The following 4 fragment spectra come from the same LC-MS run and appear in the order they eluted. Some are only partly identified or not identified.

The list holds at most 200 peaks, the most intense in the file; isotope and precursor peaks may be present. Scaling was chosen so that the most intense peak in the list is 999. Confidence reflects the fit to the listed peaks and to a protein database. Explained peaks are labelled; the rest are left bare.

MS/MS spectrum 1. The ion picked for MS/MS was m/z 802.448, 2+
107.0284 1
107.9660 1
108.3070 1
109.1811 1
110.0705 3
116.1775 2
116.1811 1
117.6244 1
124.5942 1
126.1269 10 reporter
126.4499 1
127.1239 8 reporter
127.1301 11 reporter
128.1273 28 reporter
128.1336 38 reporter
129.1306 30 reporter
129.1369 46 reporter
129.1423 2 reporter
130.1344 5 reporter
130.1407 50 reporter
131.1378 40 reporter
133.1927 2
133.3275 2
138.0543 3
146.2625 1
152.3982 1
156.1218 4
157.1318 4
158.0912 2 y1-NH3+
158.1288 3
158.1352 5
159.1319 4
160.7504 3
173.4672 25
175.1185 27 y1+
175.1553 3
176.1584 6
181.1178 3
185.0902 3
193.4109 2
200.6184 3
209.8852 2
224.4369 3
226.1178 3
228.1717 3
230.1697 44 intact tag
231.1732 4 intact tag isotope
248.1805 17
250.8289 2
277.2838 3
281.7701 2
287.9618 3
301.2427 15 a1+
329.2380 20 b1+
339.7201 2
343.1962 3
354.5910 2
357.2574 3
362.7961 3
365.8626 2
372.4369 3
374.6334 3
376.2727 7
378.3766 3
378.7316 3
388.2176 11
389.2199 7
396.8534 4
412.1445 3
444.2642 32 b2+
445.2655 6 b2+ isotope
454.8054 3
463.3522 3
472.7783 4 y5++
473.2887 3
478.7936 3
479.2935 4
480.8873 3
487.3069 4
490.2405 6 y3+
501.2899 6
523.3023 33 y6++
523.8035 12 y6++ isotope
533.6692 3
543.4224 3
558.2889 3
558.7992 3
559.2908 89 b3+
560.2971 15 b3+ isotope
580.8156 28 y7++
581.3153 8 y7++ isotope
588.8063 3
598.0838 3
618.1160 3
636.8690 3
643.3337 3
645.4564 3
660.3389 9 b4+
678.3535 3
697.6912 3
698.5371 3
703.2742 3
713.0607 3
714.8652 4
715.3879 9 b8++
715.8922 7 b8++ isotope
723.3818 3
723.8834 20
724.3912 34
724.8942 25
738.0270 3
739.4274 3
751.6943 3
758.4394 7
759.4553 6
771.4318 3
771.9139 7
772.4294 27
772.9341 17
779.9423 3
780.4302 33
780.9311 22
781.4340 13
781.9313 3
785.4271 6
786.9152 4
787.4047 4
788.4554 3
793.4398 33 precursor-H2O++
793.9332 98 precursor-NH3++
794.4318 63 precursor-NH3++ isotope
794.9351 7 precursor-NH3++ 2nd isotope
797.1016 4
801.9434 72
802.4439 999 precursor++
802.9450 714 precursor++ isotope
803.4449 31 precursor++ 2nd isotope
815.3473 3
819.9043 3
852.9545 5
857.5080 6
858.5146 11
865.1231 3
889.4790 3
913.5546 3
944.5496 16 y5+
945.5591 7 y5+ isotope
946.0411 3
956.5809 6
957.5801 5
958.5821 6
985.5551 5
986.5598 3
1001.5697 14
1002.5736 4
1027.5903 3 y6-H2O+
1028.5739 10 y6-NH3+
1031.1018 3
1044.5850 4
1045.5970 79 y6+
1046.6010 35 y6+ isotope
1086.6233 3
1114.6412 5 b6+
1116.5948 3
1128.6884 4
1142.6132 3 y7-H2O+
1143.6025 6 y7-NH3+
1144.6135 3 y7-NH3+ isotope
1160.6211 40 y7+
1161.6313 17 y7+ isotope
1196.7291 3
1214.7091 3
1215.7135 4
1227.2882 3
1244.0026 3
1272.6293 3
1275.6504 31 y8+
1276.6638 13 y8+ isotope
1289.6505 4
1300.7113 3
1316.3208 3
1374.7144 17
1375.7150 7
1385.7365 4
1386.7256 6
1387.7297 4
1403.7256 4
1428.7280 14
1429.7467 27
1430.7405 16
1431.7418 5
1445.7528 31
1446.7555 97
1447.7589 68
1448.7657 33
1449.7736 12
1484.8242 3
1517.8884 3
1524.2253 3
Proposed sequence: (tmt)-VDDTPK(tmt)WER
Estimated probability: 98%
Protein match: Major facilitator superfamily (MFS) profile domain-containing protein (CTHT_0057310, G0SCI1)
Precursor neutral mass: 1602.881 Da
Termini: one end was not made by the enzyme
Order not fixed by the main ion series: P5-K6, W7-E8

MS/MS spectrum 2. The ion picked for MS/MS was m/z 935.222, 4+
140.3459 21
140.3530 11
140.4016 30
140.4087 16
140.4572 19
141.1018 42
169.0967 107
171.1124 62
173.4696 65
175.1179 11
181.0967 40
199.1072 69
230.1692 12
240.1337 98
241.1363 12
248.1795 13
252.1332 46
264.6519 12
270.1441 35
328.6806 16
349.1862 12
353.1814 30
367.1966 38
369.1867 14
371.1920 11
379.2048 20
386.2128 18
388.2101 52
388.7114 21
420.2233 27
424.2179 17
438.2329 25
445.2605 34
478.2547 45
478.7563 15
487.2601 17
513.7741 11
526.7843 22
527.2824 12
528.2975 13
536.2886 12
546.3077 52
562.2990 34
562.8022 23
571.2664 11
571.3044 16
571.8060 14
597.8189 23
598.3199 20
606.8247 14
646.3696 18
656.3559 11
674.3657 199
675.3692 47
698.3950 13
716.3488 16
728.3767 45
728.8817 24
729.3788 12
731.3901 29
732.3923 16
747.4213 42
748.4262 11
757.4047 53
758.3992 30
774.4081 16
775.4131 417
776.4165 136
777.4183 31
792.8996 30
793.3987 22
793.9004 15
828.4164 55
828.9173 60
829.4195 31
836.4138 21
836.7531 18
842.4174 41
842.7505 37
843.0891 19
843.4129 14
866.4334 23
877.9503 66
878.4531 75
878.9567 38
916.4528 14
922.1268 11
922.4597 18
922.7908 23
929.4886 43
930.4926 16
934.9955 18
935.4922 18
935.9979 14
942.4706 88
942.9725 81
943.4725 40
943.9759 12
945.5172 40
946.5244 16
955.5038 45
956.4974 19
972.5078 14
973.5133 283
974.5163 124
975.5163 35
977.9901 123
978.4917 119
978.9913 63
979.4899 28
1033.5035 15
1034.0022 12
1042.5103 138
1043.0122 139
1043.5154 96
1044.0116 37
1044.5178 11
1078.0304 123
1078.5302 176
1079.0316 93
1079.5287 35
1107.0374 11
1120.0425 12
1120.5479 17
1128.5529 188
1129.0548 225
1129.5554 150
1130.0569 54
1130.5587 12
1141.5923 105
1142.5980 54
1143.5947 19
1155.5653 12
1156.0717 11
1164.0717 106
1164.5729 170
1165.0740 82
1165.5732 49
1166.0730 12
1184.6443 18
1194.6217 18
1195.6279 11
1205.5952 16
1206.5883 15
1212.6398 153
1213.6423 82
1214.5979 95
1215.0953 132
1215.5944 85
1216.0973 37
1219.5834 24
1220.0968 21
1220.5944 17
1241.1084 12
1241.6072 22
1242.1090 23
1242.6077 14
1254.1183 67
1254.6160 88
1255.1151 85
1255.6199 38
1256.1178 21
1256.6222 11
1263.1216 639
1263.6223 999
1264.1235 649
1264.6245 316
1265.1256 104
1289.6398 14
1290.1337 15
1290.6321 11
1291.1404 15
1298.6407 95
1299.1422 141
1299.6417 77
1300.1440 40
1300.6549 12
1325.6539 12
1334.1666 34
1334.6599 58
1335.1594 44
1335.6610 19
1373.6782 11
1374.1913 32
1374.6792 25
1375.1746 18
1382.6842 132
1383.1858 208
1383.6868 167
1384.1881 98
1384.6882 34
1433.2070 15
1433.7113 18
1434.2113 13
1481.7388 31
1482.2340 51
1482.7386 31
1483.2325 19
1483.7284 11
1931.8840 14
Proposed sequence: no confident match
Precursor neutral mass: 3736.859 Da

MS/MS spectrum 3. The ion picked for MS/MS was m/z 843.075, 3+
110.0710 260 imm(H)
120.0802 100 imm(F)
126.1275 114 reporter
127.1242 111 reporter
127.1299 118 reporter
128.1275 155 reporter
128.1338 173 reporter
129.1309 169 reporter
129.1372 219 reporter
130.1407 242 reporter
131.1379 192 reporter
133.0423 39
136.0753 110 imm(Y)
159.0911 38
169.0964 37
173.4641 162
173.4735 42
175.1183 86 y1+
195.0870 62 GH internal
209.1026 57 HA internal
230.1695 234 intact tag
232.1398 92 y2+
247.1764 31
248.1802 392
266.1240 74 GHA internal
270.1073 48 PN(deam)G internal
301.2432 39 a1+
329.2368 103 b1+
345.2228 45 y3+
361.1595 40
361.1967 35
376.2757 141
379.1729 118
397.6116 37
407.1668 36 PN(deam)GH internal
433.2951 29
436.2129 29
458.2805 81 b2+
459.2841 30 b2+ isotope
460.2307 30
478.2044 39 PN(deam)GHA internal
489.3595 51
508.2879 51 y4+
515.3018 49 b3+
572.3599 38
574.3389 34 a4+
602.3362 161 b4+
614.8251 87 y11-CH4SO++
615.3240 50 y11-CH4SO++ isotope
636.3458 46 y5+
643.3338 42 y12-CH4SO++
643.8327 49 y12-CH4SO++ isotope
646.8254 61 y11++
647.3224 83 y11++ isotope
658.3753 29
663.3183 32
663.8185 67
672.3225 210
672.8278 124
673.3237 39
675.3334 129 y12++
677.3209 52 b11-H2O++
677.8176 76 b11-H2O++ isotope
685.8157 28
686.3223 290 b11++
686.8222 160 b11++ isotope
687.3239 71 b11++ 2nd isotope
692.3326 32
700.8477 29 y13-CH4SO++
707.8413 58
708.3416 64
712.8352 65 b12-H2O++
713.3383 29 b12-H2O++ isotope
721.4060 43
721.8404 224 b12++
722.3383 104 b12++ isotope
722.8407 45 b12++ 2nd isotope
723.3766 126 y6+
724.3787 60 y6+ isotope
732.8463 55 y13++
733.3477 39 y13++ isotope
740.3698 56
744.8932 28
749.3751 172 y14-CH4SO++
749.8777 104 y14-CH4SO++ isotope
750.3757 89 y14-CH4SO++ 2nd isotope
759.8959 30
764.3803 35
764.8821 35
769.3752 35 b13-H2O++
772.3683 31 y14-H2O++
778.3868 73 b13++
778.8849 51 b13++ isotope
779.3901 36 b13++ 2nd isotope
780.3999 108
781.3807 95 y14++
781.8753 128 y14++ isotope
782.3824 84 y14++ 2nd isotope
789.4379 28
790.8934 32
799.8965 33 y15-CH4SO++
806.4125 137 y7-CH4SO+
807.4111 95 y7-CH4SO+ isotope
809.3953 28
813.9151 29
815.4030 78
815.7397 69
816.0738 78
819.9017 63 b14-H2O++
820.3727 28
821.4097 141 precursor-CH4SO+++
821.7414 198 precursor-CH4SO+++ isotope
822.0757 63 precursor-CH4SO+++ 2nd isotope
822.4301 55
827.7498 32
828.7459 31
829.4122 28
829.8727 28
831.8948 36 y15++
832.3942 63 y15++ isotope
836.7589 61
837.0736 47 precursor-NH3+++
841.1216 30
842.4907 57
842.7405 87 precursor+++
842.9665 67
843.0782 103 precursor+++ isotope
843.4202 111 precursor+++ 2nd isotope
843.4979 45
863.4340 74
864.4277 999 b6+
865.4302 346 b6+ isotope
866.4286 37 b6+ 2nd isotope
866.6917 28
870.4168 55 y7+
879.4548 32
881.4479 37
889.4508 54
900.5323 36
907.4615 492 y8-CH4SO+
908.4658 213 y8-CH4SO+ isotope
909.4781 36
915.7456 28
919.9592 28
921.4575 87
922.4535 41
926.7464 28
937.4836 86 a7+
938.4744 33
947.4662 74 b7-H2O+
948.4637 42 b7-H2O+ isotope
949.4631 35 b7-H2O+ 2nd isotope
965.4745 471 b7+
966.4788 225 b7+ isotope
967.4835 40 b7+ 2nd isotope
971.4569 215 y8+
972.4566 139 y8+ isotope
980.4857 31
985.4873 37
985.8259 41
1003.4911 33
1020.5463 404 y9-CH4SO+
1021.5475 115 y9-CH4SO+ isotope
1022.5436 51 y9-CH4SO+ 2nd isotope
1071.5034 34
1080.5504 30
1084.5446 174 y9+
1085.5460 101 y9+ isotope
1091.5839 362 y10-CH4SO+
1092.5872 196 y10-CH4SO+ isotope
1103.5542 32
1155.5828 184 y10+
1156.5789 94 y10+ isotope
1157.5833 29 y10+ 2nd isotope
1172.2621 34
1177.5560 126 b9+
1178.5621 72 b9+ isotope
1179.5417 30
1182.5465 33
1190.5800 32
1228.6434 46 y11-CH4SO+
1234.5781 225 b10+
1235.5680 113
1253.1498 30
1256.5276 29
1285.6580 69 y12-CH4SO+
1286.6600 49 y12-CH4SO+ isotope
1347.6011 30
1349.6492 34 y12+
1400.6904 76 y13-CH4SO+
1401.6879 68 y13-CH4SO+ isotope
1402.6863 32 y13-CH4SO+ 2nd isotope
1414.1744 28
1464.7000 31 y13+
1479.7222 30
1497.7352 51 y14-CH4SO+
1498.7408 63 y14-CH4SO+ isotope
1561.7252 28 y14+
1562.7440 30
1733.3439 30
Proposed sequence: (tmt)-VEGSFDTPN(deam)GHAITM(ox)SQYLGR via the M+1 peak
Estimated probability: 90%
Protein match: Cellobiose dehydrogenase-like protein (CTHT_0022390, G0S434)
Precursor neutral mass: 2526.203 Da (M+1 peak)
Order not fixed by the main ion series: F5-D6

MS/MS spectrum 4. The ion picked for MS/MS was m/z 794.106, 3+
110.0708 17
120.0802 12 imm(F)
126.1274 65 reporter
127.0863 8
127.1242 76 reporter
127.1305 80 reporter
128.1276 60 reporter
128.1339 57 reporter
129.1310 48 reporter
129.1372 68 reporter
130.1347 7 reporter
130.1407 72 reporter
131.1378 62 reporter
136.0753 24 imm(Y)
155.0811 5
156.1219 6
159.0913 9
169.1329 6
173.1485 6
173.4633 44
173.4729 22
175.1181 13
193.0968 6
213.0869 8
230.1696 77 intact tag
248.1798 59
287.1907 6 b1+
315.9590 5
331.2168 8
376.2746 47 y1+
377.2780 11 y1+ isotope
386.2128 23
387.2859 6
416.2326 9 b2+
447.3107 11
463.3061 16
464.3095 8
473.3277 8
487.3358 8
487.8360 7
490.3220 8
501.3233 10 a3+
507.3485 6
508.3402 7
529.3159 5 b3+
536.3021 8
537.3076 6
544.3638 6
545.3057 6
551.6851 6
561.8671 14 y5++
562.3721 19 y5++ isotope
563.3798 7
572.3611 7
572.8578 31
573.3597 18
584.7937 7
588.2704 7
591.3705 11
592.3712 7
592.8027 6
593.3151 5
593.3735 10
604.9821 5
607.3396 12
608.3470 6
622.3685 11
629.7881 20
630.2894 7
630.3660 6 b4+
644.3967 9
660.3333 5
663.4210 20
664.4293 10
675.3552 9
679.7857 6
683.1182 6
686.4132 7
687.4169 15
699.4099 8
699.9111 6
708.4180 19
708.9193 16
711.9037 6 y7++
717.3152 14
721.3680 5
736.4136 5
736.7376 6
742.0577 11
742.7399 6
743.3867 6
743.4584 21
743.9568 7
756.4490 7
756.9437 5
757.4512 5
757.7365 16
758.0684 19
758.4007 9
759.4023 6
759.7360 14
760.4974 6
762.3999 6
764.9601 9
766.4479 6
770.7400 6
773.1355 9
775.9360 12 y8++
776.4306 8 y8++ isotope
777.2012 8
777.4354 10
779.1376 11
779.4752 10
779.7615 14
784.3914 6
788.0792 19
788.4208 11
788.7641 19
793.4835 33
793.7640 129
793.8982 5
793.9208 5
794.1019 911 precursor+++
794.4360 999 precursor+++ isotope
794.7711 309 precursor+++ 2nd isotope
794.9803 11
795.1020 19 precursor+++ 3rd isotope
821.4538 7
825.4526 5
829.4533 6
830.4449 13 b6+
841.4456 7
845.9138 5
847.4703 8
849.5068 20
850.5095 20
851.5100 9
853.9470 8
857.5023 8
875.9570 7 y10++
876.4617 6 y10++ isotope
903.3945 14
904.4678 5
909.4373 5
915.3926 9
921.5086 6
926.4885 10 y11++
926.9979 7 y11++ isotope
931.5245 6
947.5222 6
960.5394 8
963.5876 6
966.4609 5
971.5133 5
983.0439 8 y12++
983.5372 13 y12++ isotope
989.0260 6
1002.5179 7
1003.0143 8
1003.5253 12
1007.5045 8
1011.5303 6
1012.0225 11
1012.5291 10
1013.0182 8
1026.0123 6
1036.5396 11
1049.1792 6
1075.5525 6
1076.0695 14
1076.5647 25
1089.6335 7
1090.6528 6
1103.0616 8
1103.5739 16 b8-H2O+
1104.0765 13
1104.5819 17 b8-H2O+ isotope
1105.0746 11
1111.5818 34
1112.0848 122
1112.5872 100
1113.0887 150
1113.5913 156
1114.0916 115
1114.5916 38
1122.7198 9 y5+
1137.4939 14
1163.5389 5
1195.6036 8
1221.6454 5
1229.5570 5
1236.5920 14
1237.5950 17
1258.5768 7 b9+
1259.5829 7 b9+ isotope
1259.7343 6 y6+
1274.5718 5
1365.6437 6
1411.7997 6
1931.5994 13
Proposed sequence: (tmt)-GEITAEQYDEFIK(tmt)K(tmt) plus a sodium ion in place of a proton (+21.982 Da), site not determined
Estimated probability: 40%
Other contenders: something else, probability 60%
Precursor neutral mass: 2379.296 Da

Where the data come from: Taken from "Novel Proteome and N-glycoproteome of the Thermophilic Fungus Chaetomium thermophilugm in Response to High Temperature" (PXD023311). Species sampled: Thermochaetoides thermophila. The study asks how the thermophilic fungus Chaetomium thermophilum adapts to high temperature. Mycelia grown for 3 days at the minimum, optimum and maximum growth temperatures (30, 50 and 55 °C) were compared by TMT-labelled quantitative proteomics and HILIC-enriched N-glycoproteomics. The sample: strain: CGMCC 3.17990; material: mycelium; medium: CCM medium; time: 3 days growth; temperature: 30, 50 and 55 °C mixed in one TMT set; fraction: 13. The sample was digested using trypsin. Peptides were fragmented with HCD and the spectra were recorded on Q Exactive Plus.